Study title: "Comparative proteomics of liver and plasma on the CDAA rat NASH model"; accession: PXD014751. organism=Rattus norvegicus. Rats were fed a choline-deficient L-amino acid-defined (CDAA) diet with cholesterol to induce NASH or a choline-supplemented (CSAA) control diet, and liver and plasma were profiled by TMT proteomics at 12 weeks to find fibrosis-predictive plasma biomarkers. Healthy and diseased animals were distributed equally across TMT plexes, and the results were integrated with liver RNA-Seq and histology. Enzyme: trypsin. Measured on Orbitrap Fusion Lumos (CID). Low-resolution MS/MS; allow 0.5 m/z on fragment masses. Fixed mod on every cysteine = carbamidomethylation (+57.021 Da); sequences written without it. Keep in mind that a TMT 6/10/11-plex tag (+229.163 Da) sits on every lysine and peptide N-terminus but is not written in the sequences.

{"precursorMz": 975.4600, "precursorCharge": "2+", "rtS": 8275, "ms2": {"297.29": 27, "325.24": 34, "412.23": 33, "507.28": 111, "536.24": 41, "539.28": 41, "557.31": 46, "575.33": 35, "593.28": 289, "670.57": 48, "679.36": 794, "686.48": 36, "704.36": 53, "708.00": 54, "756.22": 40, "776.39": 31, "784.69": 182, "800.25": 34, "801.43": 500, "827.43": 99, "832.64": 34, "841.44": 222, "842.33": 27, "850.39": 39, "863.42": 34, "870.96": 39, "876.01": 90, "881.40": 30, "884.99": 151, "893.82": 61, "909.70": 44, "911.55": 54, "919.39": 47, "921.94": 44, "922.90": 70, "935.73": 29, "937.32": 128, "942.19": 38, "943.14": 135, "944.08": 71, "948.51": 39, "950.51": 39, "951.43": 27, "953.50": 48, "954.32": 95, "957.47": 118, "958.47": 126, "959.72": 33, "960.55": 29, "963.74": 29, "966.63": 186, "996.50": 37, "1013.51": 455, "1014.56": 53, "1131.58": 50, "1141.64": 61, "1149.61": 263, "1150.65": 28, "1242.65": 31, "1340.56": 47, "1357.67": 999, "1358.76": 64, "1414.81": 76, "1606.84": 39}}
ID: NWRDPDQTDGPGLSY
Conf.: 0.99
PTMs: only the fixed ones
Molecular formula: C82[13C]4H125N22[15N]O29
Monoisotopic mass: 1948.9118 Da
Precursor error: -3.3 ppm
Matched intensity: 72%
Bonds covered: 10 of 14
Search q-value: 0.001
Interpreted peaks: 536.24 y5; 593.28 y6; 937.32 y9; 1149.61 y11; 1606.84 y14; 686.48 b3; 801.43 b4; 1013.51 b6; 1141.64 b7; 1242.65 b8; 1357.67 b9; 679.36 b9 2+; 1414.81 b10; 841.44 b13 2+; 884.99 b14 2+; 575.33 y6-H2O; 919.39 y9-H2O; 1131.58 y11-H2O; 881.40 b5-NH3; 996.50 b6-NH3; 1340.56 b9-NH3; 876.01 b14-H2O 2+; 784.69 b12 2+ or b4-NH3; 966.63 parent-H2O 2+; 1014.56 b6 M+1; 1150.65 y11 M+1; 1358.76 b9 M+1